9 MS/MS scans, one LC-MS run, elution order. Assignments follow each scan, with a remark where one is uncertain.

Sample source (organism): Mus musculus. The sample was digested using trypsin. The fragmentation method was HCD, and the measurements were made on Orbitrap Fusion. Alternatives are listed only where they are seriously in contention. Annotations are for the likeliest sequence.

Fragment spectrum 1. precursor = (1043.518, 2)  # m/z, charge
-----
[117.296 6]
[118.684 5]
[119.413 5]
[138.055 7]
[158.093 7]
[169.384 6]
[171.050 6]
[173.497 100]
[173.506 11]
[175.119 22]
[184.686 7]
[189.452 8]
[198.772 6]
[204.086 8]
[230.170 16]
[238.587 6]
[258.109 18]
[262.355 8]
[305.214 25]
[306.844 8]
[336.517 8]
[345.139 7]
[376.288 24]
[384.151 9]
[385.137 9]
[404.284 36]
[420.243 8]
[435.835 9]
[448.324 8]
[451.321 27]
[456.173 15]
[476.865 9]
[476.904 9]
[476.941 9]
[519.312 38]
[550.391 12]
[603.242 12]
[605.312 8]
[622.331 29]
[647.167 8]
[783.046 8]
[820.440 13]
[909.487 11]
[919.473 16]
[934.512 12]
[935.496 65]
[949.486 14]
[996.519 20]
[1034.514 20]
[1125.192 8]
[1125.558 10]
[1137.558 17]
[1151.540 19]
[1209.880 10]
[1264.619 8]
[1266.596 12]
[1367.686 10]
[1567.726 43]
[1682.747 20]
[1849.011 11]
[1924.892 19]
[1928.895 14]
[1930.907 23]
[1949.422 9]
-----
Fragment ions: y1 +R (175.119); y5 (622.331); y8 +LAQ[Deamidated] (935.496); y10 +SD (1137.558); y11 +E (1266.596); y14 +ATE (1567.726); y15 +D (1682.747); b1 +[TMTpro]-V (404.284); b2 +D (519.312); b5 +ATE (820.440); b6 +E (949.486); b8 +SD (1151.540); b9 +L (1264.619); y1-NH3 (158.093); y5-NH3 (605.312); a1 (376.288); precursor-H2O++ (1034.514); intact tag (305.214)
Candidate sequences:
  [TMTpro]-VDATEESDLAQ[Deamidated]QYGVR 95%
Organism: Mus musculus | Residues whose order the peaks leave open: A3-E5, S7-D8, A10-Q11, Q12-V15

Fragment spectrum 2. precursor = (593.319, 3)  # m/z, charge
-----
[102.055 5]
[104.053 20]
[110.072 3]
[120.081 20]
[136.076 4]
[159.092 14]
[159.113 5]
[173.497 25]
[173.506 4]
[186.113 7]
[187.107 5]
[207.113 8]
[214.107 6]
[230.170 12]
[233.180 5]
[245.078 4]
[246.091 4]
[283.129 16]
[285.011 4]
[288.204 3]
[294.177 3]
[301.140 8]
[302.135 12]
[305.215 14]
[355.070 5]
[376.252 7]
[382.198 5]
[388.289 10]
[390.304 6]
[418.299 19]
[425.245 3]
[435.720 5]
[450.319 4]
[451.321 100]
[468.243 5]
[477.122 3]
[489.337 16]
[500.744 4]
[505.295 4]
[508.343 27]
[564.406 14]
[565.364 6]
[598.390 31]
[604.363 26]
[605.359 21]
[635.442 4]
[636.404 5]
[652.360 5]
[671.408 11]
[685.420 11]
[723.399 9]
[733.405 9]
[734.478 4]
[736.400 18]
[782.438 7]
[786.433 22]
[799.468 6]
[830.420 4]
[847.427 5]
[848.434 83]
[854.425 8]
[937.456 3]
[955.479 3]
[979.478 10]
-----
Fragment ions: y1 +K[TMTpro] (451.321); y2 +N (565.364); y3 +A (636.404); b1 +[TMTpro]-A (376.252); b2 +E (505.295); b5 +SFD (854.425); b6 +T (955.479); b6-H2O (937.456); immonium E (102.055); immonium F (120.081); immonium W (159.092); intact tag (305.215)
Candidate sequences:
  [TMTpro]-AESFDTWANK[TMTpro] picked at isotope +1 99%
Organism: Mus musculus | Residues whose order the peaks leave open: S3-D5

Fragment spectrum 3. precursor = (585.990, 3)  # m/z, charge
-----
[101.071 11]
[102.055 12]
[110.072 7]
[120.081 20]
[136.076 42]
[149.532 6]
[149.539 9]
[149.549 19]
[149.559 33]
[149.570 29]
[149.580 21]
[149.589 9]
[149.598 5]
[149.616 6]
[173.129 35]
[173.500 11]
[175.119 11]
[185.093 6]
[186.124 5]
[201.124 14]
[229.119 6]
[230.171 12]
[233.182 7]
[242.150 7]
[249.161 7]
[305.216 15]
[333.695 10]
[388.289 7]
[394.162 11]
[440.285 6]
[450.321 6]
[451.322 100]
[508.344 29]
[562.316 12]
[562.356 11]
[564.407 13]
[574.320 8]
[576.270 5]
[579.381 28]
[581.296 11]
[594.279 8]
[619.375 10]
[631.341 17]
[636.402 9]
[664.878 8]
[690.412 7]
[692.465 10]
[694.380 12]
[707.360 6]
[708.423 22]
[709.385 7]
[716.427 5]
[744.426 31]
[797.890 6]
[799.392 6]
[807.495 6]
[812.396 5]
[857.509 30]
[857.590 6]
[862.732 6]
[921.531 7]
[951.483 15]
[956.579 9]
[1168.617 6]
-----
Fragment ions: y1 +K[TMTpro] (451.322); y2 +Q (579.381); y3 +E (708.423); y4 +V (807.495); y5 +N (921.531); b2 +SL (201.124); b5 +TEY (594.279); b6 +L (707.360); y2-NH3 (562.356); y3-H2O (690.412); b5-H2O (576.270); a2 (173.129); internal-TEY (394.162); immonium Q (101.071); immonium E (102.055); immonium Y (136.076); intact tag (305.216)
Candidate sequences:
  SLTEYLQNVEQK[TMTpro] 99%
Organism: Mus musculus | Residues whose order the peaks leave open: S1-L2, T3-Y5

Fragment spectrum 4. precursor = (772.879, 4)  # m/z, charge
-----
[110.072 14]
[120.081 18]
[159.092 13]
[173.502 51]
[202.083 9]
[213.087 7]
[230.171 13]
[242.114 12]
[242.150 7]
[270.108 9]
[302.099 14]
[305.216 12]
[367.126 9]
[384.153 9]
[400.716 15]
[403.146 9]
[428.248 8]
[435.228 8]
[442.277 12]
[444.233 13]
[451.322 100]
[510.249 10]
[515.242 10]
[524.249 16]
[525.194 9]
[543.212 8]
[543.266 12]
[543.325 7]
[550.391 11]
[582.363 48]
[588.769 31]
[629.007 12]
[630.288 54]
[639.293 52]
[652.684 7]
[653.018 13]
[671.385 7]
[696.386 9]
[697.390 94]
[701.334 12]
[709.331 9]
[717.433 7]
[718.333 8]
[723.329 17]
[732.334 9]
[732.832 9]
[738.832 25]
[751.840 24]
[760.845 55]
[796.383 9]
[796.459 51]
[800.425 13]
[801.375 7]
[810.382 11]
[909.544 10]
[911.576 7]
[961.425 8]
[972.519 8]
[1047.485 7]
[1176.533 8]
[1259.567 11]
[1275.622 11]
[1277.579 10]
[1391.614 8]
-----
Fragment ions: y1 +K[TMTpro] (451.322); y2 +M (582.363); y3 +D (697.390); y4 +V (796.459); y5 +L (909.544); b1 +[TMTpro]-H (442.277); b2 +T (543.325); b3 +Q (671.385); b4 +E (800.425); b4++ (400.716); b5++ +S (444.233); b6 +C[Carbamidomethyl] (1047.485); b6++ (524.249); b7 +E (1176.533); b7++ (588.769); b8 +T (1277.579); b8++ (639.293); b9++ +W (732.334); b10++ +G (760.845); b11++ +V (810.382); b5-H2O++ (435.228); b6-H2O++ (515.242); b8-H2O (1259.567); b8-H2O++ (630.288); b9-H2O++ (723.329); b10-H2O++ (751.840); b11-H2O++ (801.375); internal-N[Deamidated]GE (302.099); internal-N[Deamidated]GET (403.146); immonium H (110.072); immonium W (159.092); intact tag (305.216); b9++ iso1 (732.832)
Candidate sequences:
  [TMTpro]-HTQESC[Carbamidomethyl]ETWGVN[Deamidated]GETGTLVDMK[TMTpro] 80%
  [TMTpro]-HTQESC[Carbamidomethyl]ETWGVNGETGTLVDMK[TMTpro] picked at isotope +1 5%
Deamidation and a 13C precursor both add about 1 Da.
Organism: Mus musculus

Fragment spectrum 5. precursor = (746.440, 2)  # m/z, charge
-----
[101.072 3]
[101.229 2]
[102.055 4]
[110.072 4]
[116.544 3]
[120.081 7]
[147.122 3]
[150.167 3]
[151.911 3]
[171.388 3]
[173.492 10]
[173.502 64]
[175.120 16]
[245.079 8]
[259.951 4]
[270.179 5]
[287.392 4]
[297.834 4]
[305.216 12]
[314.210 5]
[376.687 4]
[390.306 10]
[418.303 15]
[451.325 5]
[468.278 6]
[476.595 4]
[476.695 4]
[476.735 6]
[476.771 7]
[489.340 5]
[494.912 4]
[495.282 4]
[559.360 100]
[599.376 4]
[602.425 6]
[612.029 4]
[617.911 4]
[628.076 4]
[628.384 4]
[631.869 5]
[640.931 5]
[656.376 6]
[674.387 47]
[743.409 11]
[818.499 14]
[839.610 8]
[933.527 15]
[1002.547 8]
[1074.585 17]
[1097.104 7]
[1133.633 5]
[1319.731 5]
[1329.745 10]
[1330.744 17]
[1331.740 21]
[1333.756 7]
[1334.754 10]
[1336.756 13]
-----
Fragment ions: y1 +R (175.120); y5 (559.360); y6 +N[Deamidated] (674.387); y10 (1074.585); b1 +[TMTpro]-I (418.303); b2 +A (489.340); b3 +L (602.425); b5 +TD (818.499); b6 +N[Deamidated] (933.527); y6-H2O (656.376); b7-H2O (1002.547); a1 (390.306); internal-SLI (314.210); intact tag (305.216)
Candidate sequences:
  [TMTpro]-IALTDN[Deamidated]SLIAR 99%
Organism: Mus musculus | Residues whose order the peaks leave open: T4-D5, S7-A10

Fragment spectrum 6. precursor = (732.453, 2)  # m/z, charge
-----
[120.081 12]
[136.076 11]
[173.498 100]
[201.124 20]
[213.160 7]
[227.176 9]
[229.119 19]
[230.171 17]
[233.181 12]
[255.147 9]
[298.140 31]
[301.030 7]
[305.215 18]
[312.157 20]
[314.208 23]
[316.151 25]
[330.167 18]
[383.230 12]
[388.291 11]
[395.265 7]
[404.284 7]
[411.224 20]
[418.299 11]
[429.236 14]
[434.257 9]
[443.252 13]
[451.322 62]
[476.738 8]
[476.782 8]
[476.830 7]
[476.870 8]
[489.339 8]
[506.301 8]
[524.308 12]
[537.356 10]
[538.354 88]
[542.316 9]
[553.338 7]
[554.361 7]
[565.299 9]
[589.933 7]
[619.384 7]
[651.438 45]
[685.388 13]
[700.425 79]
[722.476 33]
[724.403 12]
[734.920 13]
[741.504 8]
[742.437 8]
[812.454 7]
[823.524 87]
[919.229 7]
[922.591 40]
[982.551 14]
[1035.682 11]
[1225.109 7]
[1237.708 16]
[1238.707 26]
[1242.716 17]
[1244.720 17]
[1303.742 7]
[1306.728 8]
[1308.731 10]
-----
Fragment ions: y1 +K[TMTpro] (451.322); y2 +S (538.354); y3 +I (651.438); y4 +A (722.476); y5 +T (823.524); y6 +V (922.591); y7 +L (1035.682); b2 +VE (229.119); b3 +S (316.151); b4 +L (429.236); b5 +L (542.316); b7 +VT (742.437); b3-H2O (298.140); b4-H2O (411.224); b5-H2O (524.308); a2 (201.124); internal-LV (213.160); internal-LL (227.176); internal-ESL-H2O (312.157); internal-SLL (314.208); internal-ESL (330.167); internal-ESLL (443.252); intact tag (305.215)
Candidate sequences:
  VESLLVTAISK[TMTpro] 99%
Organism: Mus musculus | Residues whose order the peaks leave open: V1-E2

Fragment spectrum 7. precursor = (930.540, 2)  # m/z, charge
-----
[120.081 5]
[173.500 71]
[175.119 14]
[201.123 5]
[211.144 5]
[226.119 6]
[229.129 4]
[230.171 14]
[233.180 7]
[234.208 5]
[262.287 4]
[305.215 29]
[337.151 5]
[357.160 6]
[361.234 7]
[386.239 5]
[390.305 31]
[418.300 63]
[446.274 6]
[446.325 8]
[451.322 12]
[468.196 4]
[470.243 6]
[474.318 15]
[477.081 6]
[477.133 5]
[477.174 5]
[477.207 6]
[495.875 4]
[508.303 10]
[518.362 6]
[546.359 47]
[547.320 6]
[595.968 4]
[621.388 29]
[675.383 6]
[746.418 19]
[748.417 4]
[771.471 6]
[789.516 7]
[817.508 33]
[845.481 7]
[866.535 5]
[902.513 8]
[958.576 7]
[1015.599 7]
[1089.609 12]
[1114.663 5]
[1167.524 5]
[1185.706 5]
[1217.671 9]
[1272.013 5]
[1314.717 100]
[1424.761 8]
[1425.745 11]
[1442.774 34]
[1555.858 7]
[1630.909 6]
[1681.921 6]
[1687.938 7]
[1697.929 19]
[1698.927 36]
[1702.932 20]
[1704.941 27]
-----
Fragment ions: y1 +R (175.119); y4 +SIA (446.274); y5 +T (547.320); y7 +GA (675.383); y8 +A (746.418); y9 +V (845.481); y10 +L (958.576); y11 +M (1089.609); y12 +Q (1217.671); y13 +P (1314.717); y14 +Q (1442.774); b1 +[TMTpro]-I (418.300); b2 +Q (546.359); b4 +PQ (771.471); b5 +M (902.513); b6 +L (1015.599); b7 +V (1114.663); b8 +A (1185.706); y2-NH3 (229.129); y14-H2O (1424.761); y14-NH3 (1425.745); a1 (390.305); a2 (518.362); internal-SI (201.123); internal-QP (226.119); internal-PQM (357.160); internal-PQML (470.243); intact tag (305.215)
Candidate sequences:
  [TMTpro]-IQPQMLVAGATSIAR 99%
Organism: Mus musculus | Residues whose order the peaks leave open: G9-A10, S12-A14

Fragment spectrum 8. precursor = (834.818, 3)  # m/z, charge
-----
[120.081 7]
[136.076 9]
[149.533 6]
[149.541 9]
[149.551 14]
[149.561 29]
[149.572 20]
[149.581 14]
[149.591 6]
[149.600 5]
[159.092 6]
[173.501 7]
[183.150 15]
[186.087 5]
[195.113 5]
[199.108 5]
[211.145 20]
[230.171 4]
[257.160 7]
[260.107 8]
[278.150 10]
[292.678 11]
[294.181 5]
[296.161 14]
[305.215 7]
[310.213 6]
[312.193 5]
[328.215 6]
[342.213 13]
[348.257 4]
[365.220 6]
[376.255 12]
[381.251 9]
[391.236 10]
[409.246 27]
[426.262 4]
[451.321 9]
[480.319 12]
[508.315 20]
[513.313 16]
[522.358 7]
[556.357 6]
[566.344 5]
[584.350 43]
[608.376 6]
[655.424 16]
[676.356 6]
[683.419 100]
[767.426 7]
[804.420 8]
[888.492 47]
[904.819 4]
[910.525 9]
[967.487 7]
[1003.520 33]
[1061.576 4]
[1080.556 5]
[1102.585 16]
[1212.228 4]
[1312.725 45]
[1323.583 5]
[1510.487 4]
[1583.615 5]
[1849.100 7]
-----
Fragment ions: y10 (888.492); y11 +N[Deamidated] (1003.520); y12 +V (1102.585); y14 +PL (1312.725); y19++ (910.525); b1 +[TMTpro]-A (376.255); b2 +H (513.313); b2++ (257.160); b3 +A (584.350); b3++ (292.678); b4 +V (683.419); b4++ (342.213); b3-H2O (566.344); a1 (348.257); a3 (556.357); a4 (655.424); internal-PL-CO (183.150); internal-PP (195.113); internal-PT (199.108); internal-PL (211.145); internal-PPT-H2O (278.150); internal-VPP (294.181); internal-PPT (296.161); internal-LVP (310.213); internal-PTL (312.193); internal-AVPP (365.220); internal-PPTL (409.246); internal-PPTLV (508.315); intact tag (305.215)
Candidate sequences:
  [TMTpro]-AHAVPPTLVPLVN[Deamidated]GSAALGLSGR 90%
Organism: Mus musculus | Residues whose order the peaks leave open: P5-V9, P10-L11, G14-R23

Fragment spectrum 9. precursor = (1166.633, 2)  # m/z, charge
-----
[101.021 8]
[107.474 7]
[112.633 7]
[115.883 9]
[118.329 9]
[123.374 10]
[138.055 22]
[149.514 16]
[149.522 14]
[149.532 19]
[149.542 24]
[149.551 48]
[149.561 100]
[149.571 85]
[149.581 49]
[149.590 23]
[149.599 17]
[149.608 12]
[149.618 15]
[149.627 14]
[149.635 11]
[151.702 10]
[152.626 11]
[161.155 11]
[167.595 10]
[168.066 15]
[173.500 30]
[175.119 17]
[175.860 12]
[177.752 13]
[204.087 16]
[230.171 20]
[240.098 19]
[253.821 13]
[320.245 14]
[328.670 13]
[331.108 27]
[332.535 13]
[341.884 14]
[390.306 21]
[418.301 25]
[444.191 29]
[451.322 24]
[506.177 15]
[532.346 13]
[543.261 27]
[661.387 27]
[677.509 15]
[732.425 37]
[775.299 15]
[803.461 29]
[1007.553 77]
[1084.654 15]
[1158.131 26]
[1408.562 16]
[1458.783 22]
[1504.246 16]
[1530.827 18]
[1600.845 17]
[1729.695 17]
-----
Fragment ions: y1 +R (175.119); y14 (1458.783); y16 +AA (1600.845); b1 +[TMTpro]-L (418.301); b2 +N (532.346); b3 +E (661.387); b4 +A (732.425); b5 +A (803.461); b13 (1530.827); a1 (390.306); precursor-NH3++ (1158.131)
Candidate sequences:
  [TMTpro]-LNEAAAGLNQ[Deamidated]AATELVQASR 20%
  [TMTpro]-LNEAAAGLNQAATELVQASR picked at isotope +1 15%
  [TMTpro]-LNEAAAGLNQAATELVQ[Deamidated]ASR 15%
  [TMTpro]-LNEAAAGLN[Deamidated]QAATELVQASR 10%